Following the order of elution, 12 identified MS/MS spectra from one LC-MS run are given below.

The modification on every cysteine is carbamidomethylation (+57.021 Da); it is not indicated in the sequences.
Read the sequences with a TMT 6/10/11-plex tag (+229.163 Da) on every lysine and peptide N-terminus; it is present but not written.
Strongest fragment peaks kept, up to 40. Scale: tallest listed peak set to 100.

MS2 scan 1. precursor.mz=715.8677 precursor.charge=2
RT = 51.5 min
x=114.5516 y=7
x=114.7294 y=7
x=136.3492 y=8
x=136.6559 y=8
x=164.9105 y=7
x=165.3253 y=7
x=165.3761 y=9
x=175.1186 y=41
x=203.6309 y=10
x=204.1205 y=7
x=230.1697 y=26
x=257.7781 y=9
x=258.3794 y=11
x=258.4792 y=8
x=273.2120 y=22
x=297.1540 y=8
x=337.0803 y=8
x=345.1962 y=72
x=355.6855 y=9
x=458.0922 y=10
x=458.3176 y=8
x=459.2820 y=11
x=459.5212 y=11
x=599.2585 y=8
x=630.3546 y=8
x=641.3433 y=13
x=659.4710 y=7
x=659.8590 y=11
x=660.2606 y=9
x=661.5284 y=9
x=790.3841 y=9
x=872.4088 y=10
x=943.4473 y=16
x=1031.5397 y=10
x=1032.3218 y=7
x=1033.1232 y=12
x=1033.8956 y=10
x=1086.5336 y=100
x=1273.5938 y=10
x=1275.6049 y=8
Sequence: DPAQCAAIAER
Certainty: 99%
Could also be: none in contention
Chemical formula: C56[13C]4H100N17[15N]O20S | Monoisotopic mass: 1429.7187 Da | Matched intensity: 54% | Organism: Mus musculus | Measured neutral mass: 1429.721 Da
Peaks accounted for: 175.1186 [y1], 230.1697 [cleaved tag], 297.1540 [internal PAQ], 345.1962 [b1], 599.2585 [internal PAQCAA], 630.3546 [y6], 641.3433 [b4], 790.3841 [y7], 872.4088 [b6], 943.4473 [b7], 1086.5336 [y10]

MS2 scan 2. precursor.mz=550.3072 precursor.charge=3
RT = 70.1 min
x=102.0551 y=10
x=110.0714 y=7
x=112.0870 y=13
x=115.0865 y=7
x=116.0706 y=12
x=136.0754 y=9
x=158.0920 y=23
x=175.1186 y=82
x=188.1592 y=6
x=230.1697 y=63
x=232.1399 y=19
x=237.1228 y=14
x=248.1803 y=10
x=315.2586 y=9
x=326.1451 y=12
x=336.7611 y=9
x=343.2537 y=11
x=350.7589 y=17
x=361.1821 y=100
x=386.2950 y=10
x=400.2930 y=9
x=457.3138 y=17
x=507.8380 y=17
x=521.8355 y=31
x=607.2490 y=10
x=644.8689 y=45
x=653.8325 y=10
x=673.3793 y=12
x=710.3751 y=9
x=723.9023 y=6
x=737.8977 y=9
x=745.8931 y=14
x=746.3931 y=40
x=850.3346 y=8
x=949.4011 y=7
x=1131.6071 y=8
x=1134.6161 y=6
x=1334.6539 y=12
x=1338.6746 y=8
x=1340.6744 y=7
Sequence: LKVNEMDGER
Certainty: 99%
Could also be: none in contention
Chemical formula: C64[13C]8H123N17[15N]2O22S | Monoisotopic mass: 1647.9020 Da | Matched intensity: 67% | Organism: Mus musculus | Measured neutral mass: 1647.900 Da
Peaks accounted for: 102.0551 [immonium E], 112.0870 [immonium R-NH3], 158.0920 [y1-NH3], 175.1186 [y1], 230.1697 [cleaved tag], 315.2586 [a1], 343.2537 [b1], 350.7589 [b2++], 361.1821 [y3], 400.2930 [b3++], 457.3138 [b4++], 521.8355 [b5++], 607.2490 [y5], 644.8689 [b7++], 653.8325 [y9++], 673.3793 [b8++], 737.8977 [b9++], 850.3346 [y7], 949.4011 [y8]

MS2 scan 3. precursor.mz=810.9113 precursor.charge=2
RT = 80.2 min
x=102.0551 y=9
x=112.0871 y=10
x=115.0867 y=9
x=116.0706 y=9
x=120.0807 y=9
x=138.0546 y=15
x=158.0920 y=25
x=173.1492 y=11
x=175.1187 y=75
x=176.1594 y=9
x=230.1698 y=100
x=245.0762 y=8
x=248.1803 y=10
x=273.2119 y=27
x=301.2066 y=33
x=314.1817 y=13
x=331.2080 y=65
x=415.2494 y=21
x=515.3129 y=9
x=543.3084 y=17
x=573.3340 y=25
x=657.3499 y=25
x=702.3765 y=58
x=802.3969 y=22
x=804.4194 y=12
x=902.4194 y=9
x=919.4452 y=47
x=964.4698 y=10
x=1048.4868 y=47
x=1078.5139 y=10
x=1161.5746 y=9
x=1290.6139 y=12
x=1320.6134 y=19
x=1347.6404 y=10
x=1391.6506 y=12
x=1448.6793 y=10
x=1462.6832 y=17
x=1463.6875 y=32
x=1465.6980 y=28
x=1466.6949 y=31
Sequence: ANQNFDEIEGVR
Certainty: 99%
Could also be: none in contention
Chemical formula: C66[13C]4H110N19[15N]O24 | Monoisotopic mass: 1619.8106 Da | Matched intensity: 79% | Measured neutral mass: 1619.808 Da
Peaks accounted for: 102.0551 [immonium E], 112.0871 [immonium R-NH3], 120.0807 [immonium F], 158.0920 [y1-NH3], 175.1187 [y1], 230.1698 [cleaved tag], 245.0762 [internal DE], 273.2119 [a1], 301.2066 [b1], 314.1817 [y3-NH3], 331.2080 [y3], 415.2494 [b2], 515.3129 [a3], 543.3084 [b3], 573.3340 [y5], 657.3499 [b4], 702.3765 [y6], 802.3969 [precursor-NH3++], 804.4194 [b5], 902.4194 [b6-NH3], 919.4452 [b6], 964.4698 [y8], 1048.4868 [b7], 1078.5139 [y9], 1161.5746 [b8], 1290.6139 [b9], 1320.6134 [y11], 1347.6404 [b10]

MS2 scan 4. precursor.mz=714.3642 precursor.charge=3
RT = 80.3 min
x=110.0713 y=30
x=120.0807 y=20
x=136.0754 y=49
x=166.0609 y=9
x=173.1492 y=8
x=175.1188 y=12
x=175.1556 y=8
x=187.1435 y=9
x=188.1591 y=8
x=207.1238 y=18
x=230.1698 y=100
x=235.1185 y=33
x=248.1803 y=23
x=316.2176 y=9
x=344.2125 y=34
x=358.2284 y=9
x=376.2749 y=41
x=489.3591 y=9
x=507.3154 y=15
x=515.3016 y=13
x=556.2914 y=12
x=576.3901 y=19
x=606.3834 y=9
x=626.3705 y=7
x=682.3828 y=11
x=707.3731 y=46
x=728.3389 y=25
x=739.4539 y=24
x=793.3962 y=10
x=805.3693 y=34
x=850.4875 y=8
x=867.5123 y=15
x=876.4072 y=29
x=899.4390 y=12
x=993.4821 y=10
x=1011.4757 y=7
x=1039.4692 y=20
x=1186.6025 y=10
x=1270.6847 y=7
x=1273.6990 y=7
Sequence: NPDGDARPWCHVMK
Certainty: 99%
Could also be: none in contention
Chemical formula: C87[13C]8H147N25[15N]2O25S2 | Monoisotopic mass: 2140.0712 Da | Matched intensity: 45% | Organism: Mus musculus | Measured neutral mass: 2140.071 Da
Peaks accounted for: 110.0713 [immonium H], 230.1698 [cleaved tag], 316.2176 [a1], 344.2125 [b1], 376.2749 [y1], 507.3154 [y2], 556.2914 [b3], 606.3834 [y3], 707.3731 [y9++], 728.3389 [b5], 793.3962 [y11++], 899.4390 [y13++], 1186.6025 [y7]

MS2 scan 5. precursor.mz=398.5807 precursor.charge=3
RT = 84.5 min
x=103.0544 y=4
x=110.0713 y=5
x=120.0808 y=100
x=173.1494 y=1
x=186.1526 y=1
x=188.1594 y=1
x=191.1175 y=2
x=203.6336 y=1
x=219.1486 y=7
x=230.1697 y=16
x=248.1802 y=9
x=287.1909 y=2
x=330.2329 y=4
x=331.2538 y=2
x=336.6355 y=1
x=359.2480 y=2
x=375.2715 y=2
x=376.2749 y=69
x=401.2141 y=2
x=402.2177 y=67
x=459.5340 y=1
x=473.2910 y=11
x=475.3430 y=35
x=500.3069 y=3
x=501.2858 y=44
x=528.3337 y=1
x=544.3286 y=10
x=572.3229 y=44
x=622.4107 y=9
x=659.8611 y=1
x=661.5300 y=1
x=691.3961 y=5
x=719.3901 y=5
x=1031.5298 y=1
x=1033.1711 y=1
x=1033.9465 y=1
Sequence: GDVAFVK
Certainty: 99%
Could also be: none in contention
Chemical formula: C50[13C]8H94N10[15N]2O14 | Monoisotopic mass: 1192.7222 Da | Matched intensity: 89% | Measured neutral mass: 1192.720 Da
Peaks accounted for: 120.0808 [immonium F], 230.1697 [cleaved tag], 287.1909 [b1], 359.2480 [y1-NH3], 376.2749 [y1], 402.2177 [b2], 473.2910 [a3], 475.3430 [y2], 501.2858 [b3], 544.3286 [a4], 572.3229 [b4], 622.4107 [y3], 691.3961 [a5], 719.3901 [b5]

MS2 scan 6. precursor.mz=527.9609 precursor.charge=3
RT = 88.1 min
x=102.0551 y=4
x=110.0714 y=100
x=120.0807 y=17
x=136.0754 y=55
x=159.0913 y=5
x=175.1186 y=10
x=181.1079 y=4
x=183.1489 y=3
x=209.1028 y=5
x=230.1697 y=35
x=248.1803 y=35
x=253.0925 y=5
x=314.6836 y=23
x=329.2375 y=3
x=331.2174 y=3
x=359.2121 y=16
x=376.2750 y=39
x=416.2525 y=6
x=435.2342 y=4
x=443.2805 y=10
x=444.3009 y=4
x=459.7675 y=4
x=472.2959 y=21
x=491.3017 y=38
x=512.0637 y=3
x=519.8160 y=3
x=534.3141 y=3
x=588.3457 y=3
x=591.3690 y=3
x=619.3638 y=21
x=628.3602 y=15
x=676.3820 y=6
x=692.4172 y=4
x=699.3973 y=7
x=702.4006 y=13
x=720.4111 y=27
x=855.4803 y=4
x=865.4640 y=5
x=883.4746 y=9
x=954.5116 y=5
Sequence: EIFTYAHDK
Certainty: 99%
Could also be: none in contention
Chemical formula: C68[13C]8H114N14[15N]2O20 | Monoisotopic mass: 1580.8604 Da | Matched intensity: 83% | Organism: Mus musculus | Measured neutral mass: 1580.861 Da
Peaks accounted for: 102.0551 [immonium E], 110.0714 [immonium H], 120.0807 [immonium F], 136.0754 [immonium Y], 181.1079 [internal AH-CO], 209.1028 [internal AH], 230.1697 [cleaved tag], 253.0925 [internal HD], 314.6836 [y3++], 331.2174 [a1], 359.2121 [b1], 376.2750 [y1], 444.3009 [a2], 472.2959 [b2], 491.3017 [y2], 591.3690 [a3], 619.3638 [b3], 628.3602 [y3], 692.4172 [a4], 699.3973 [y4], 702.4006 [b4-H2O], 720.4111 [b4], 855.4803 [a5], 865.4640 [b5-H2O], 883.4746 [b5], 954.5116 [b6]

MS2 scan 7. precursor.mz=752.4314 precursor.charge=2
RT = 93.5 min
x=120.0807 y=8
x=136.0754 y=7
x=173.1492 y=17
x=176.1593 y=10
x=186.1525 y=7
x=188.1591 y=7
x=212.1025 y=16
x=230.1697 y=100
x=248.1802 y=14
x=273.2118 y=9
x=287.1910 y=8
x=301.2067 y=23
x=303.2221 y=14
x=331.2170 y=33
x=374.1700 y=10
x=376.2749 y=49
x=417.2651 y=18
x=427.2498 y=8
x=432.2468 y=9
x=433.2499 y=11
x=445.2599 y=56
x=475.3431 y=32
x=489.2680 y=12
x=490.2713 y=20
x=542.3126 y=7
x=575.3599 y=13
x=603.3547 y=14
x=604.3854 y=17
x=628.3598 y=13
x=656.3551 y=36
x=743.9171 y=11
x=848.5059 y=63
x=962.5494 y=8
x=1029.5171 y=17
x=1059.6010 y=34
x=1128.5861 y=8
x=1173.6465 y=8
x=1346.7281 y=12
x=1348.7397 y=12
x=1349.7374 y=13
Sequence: TNPNPFEVK
Certainty: 99%
Could also be: none in contention
Chemical formula: C63[13C]8H112N14[15N]2O19 | Monoisotopic mass: 1502.8499 Da | Matched intensity: 72% | Organism: Mus musculus | Measured neutral mass: 1502.848 Da
Peaks accounted for: 120.0807 [immonium F], 212.1025 [internal NP], 230.1697 [cleaved tag], 303.2221 [a1], 331.2170 [b1], 374.1700 [internal PFE], 376.2749 [y1], 417.2651 [a2], 427.2498 [b2-H2O], 445.2599 [b2], 475.3431 [y2], 542.3126 [b3], 604.3854 [y3], 628.3598 [a4], 656.3551 [b4], 743.9171 [precursor-NH3++], 848.5059 [y5], 962.5494 [y6], 1029.5171 [b7], 1059.6010 [y7], 1128.5861 [b8], 1173.6465 [y8]

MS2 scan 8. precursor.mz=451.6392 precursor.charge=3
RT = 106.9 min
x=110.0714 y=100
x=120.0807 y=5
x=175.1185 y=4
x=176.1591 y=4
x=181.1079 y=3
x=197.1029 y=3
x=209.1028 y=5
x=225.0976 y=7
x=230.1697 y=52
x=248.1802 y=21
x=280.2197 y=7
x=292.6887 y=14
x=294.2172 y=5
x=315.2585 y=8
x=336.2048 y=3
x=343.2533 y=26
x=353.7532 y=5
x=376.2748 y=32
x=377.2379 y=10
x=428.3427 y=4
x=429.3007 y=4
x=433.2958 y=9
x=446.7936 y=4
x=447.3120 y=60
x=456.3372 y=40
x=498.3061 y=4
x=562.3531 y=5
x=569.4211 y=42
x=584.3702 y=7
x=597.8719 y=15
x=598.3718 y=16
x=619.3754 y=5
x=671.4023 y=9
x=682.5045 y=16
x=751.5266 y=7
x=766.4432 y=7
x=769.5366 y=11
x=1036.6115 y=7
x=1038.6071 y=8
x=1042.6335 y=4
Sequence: IILLSHAK
Certainty: 99%
Could also be: none in contention
Chemical formula: C58[13C]8H115N13[15N]2O14 | Monoisotopic mass: 1351.8957 Da | Matched intensity: 76% | Organism: Mus musculus | Measured neutral mass: 1351.896 Da
Peaks accounted for: 110.0714 [immonium H], 181.1079 [internal HA-CO], 197.1029 [internal SH-CO], 209.1028 [internal HA], 225.0976 [internal SH], 230.1697 [cleaved tag], 292.6887 [y3++], 315.2585 [a1], 336.2048 [y4++], 343.2533 [b1], 376.2748 [y1], 428.3427 [a2], 429.3007 [y2-H2O], 447.3120 [y2], 456.3372 [b2], 569.4211 [b3], 584.3702 [y3], 671.4023 [y4], 682.5045 [b4], 751.5266 [b5-H2O], 769.5366 [b5]

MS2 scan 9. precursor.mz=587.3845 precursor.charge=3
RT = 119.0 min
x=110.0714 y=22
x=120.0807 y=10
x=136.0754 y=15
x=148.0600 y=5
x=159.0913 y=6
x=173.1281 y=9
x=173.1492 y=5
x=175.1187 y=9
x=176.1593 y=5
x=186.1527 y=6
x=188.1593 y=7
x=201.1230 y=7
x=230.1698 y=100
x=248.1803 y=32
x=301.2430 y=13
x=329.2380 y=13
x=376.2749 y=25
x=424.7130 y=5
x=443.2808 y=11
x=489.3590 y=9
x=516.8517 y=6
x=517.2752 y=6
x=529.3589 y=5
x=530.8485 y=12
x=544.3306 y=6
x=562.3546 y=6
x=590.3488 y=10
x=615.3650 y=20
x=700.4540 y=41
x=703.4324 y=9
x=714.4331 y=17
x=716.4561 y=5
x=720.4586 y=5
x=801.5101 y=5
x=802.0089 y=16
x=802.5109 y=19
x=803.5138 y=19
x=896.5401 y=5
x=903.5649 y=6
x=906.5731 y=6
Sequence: VNFLKPNLK
Certainty: 99%
Could also be: none in contention
Chemical formula: C75[13C]12H145N16[15N]3O18 | Monoisotopic mass: 1759.1329 Da | Matched intensity: 50% | Organism: Mus musculus | Measured neutral mass: 1759.132 Da
Peaks accounted for: 120.0807 [immonium F], 230.1698 [cleaved tag], 301.2430 [a1], 329.2380 [b1], 376.2749 [y1], 443.2808 [b2], 489.3590 [y2], 529.3589 [y5++], 530.8485 [b5++], 562.3546 [a3], 590.3488 [b3], 700.4540 [y4], 703.4324 [b4], 716.4561 [y8++]

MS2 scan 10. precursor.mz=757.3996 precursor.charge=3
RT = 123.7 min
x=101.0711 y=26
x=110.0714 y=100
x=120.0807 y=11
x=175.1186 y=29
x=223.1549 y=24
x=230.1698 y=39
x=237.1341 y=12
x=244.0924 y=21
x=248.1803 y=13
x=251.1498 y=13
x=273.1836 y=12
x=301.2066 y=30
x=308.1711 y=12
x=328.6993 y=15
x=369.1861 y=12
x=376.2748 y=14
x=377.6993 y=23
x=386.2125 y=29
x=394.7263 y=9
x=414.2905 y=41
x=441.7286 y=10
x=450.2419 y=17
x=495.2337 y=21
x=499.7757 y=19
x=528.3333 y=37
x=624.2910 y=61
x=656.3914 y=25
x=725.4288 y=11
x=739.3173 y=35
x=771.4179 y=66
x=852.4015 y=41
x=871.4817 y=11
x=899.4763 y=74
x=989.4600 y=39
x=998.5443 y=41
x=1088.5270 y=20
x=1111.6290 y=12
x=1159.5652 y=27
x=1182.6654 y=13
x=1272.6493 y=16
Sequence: ALNQDQVIAVHIDNGFMR
Certainty: 99%
Could also be: none in contention
Chemical formula: C96[13C]4H161N28[15N]O29S | Monoisotopic mass: 2269.1840 Da | Matched intensity: 83% | Organism: Mus musculus | Measured neutral mass: 2269.177 Da
Peaks accounted for: 101.0711 [immonium Q], 110.0714 [immonium H], 120.0807 [immonium F], 175.1186 [y1], 223.1549 [internal HI-CO], 230.1698 [cleaved tag], 237.1341 [internal VH], 244.0924 [internal QD], 251.1498 [internal HI], 301.2066 [b1], 308.1711 [internal AVH], 414.2905 [b2], 495.2337 [y8++], 528.3333 [b3], 624.2910 [y5], 656.3914 [b4], 739.3173 [y6], 771.4179 [b5], 852.4015 [y7], 871.4817 [a6], 899.4763 [b6], 989.4600 [y8], 998.5443 [b7], 1088.5270 [y9], 1111.6290 [b8], 1159.5652 [y10], 1182.6654 [b9], 1272.6493 [y11]

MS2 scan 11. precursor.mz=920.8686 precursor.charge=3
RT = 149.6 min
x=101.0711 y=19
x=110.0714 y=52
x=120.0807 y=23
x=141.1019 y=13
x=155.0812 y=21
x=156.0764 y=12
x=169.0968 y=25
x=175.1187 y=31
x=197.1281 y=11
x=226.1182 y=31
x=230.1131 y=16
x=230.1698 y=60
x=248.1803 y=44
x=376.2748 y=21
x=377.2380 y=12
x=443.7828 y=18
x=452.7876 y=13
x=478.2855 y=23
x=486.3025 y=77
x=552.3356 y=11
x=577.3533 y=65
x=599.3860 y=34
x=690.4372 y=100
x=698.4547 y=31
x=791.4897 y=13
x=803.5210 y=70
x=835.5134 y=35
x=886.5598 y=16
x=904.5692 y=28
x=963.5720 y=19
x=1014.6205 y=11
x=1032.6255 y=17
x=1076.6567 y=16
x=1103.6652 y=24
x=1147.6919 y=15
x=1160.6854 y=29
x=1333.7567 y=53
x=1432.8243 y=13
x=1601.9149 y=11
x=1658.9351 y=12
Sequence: FTVLLTQAGPAVGEALQHVIPTLR
Certainty: 99%
Could also be: none in contention
Chemical formula: C124[13C]4H211N32[15N]O34 | Monoisotopic mass: 2759.5901 Da | Matched intensity: 85% | Organism: Mus musculus | Measured neutral mass: 2759.584 Da
Peaks accounted for: 101.0711 [immonium Q], 110.0714 [immonium H], 120.0807 [immonium F], 141.1019 [internal PA-CO], 155.0812 [internal GP], 169.0968 [internal PA], 175.1187 [y1], 226.1182 [internal AGP], 230.1131 [internal TQ], 230.1698 [cleaved tag], 377.2380 [b1], 478.2855 [b2], 486.3025 [y4], 577.3533 [b3], 599.3860 [y5], 690.4372 [b4], 698.4547 [y6], 803.5210 [b5], 835.5134 [y7], 886.5598 [b6-H2O], 904.5692 [b6], 963.5720 [y8], 1014.6205 [b7-H2O], 1032.6255 [b7], 1076.6567 [y9], 1103.6652 [b8], 1147.6919 [y10], 1160.6854 [b9], 1333.7567 [y12], 1432.8243 [y13]

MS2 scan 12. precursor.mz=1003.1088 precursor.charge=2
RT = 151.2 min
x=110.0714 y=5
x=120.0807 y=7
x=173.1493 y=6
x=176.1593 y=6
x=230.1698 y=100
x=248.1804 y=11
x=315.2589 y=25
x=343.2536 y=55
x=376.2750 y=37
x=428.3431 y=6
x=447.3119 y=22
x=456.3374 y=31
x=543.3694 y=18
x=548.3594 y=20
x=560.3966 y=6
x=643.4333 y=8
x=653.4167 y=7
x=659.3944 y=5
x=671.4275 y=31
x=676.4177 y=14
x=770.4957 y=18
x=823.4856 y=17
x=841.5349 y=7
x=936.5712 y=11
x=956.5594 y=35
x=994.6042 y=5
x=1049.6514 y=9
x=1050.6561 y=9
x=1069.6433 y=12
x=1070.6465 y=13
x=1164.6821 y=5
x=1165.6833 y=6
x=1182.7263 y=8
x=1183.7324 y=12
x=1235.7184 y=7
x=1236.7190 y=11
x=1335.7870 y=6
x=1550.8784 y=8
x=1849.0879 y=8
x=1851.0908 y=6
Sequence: LLSQVADILFQTAK
Certainty: 99%
Could also be: none in contention
Chemical formula: C87[13C]8H159N19[15N]2O25 | Monoisotopic mass: 2004.2025 Da | Matched intensity: 88% | Organism: Mus musculus | Measured neutral mass: 2004.203 Da
Peaks accounted for: 120.0807 [immonium F], 230.1698 [cleaved tag], 315.2589 [a1], 343.2536 [b1], 376.2750 [y1], 428.3431 [a2], 447.3119 [y2], 456.3374 [b2], 543.3694 [b3], 548.3594 [y3], 643.4333 [a4], 653.4167 [b4-H2O], 659.3944 [y4-NH3], 671.4275 [b4], 676.4177 [y4], 770.4957 [b5], 823.4856 [y5], 841.5349 [b6], 936.5712 [y6], 956.5594 [b7], 1049.6514 [y7], 1050.6561 [y7 isotope], 1069.6433 [b8], 1070.6465 [b8 isotope], 1164.6821 [y8], 1165.6833 [y8 isotope], 1182.7263 [b9], 1183.7324 [b9 isotope], 1235.7184 [y9]

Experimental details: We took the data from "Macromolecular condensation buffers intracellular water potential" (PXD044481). The analysed material came from Mus musculus. The sample: material: primary lung fibroblasts; tmt channels: control, hypoosmotic, hyperosmotic, low temperature, high temperature (duplicates) mixed in one run. The proteins were cleaved with trypsin. Fragment spectra were generated by HCD and measured on Q Exactive.